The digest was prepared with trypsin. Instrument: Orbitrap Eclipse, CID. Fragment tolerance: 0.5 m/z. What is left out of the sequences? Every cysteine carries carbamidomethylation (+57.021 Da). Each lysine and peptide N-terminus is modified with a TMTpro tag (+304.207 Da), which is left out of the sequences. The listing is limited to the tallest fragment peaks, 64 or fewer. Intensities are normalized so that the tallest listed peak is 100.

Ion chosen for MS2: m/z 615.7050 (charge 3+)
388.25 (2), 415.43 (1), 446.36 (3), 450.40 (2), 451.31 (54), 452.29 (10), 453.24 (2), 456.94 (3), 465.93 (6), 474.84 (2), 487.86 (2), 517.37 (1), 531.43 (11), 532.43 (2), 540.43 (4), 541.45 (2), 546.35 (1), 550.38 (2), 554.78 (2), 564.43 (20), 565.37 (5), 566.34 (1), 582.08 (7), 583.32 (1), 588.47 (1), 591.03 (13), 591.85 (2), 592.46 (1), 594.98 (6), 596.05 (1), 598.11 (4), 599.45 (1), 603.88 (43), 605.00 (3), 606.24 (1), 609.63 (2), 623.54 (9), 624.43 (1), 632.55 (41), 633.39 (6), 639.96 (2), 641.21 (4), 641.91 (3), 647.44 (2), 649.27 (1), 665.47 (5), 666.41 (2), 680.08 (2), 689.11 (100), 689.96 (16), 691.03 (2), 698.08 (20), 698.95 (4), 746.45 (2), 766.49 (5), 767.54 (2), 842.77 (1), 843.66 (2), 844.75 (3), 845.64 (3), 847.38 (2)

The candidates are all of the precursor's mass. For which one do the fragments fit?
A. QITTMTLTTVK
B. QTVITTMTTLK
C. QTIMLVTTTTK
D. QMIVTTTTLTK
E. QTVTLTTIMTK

Choice B, QTVITTMTTLK. A count of matched b and y ions gives 5 for A, 8 for B, 3 for C, 5 for D and 3 for E.

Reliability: very strong, 99%
Assigned peaks:
* 689.11 = b10-H2O(2+)
* 451.31 = y1
* 632.55 = b9-H2O(2+)
* 698.08 = b10(2+) or y10-H2O(2+)
* 564.43 = y2
* 591.03 = b8(2+)
* 531.43 = b7-H2O(2+)
* 452.29 = y1 iso1
* 565.37 = y2 iso1
* 665.47 = y3
* 766.49 = y4
* 540.43 = b7(2+)
* 767.54 = y4 iso1
* 666.41 = y3 iso1